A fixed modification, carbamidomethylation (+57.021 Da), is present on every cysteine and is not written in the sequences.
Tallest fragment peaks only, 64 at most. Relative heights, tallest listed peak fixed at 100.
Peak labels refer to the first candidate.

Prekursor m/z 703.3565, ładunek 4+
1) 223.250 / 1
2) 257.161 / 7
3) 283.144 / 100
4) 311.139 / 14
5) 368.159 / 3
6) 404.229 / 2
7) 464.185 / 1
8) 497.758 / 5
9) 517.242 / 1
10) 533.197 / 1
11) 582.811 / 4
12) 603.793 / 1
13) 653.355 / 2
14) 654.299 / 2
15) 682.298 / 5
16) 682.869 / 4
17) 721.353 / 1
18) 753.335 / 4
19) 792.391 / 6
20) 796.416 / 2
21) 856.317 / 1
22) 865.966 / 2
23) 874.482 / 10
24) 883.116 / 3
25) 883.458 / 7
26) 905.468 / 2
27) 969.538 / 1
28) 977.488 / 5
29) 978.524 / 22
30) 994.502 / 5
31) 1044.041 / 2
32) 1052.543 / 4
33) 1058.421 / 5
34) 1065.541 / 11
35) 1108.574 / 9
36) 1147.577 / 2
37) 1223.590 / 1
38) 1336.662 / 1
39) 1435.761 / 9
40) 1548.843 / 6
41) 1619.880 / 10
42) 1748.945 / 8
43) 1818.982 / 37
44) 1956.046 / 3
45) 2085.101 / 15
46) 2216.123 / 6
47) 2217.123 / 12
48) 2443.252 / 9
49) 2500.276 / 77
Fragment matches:
796.42 y6
994.50 y8
497.76 y8++
1065.54 y9
582.81 y10++
682.87 y12++
1435.76 y13
1548.84 y14
1619.88 y15
874.48 y16++
1818.98 y17
1956.05 y18
978.52 y18++
2085.10 y19
2216.12 y20
1108.57 y20++
2443.25 y23
2500.28 y24
883.12 y25+++
311.14 b2
368.16 b3
977.49 y8-NH3
1147.58 y10-NH3
865.97 y16-NH3++
464.19 b5-H2O
283.14 a2
883.46 y25+++ isotope
2217.12 y20 isotope
Peptide candidates:
* YFGGGIMEHAQALASIVAPTTNSYRR 99%
PTMs: none
Calculated monoisotopic mass: 2809.3970 Da
Precursor mass error: -0.0 ppm
Matched intensity: 87%
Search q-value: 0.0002
Taxon: Nitrososphaera viennensis
Order not fixed by the main ion series: G4-I6, S15-I16, P19-T20, T21-R26

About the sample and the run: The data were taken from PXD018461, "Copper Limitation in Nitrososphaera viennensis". The sample derives from Nitrososphaera viennensis EN76. Sample conditions: strain: EN76; material: cells; treatment: copper limitation (TETA chelator); time: 13 days; extract: TRIzol protein extract. Enzymatic digestion was performed using trypsin. Mass spectrometer used: Q Exactive Plus. Multiply charged fragments may be listed at their singly charged m/z, since the data were charge-deconvoluted.